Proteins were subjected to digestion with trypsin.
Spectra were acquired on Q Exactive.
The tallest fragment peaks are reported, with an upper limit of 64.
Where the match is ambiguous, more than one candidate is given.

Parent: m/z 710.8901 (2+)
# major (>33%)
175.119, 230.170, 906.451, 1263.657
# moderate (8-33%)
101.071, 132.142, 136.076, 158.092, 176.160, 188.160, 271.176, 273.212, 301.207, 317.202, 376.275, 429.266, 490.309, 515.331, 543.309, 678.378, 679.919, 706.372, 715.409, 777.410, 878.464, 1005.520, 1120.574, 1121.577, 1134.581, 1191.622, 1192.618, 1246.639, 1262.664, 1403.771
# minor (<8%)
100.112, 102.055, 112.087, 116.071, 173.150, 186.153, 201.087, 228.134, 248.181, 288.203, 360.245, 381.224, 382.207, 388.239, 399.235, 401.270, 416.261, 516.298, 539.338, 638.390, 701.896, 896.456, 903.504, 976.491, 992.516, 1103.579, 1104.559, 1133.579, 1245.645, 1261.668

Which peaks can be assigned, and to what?
175.119 y1; 288.203 y2; 416.261 y3; 515.331 y4; 715.409 y6; 992.516 y8; 1120.574 y9; 301.207 b1; 429.266 b2; 543.309 b3; 706.372 b4; 777.410 b5; 906.451 b6; 1005.520 b7; 1133.579 b8; 158.092 y1-NH3; 271.176 y2-NH3; 399.235 y3-NH3; 273.212 a1; 401.270 a2; 678.378 a4; 201.087 internal AE; 228.134 internal VQ; 101.071 imm. Q; 102.055 imm. E; 112.087 imm. R-NH3; 136.076 imm. Y; 230.170 tag ion

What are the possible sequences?
  [TMT6plex]-AQNYAEVQLR | 99%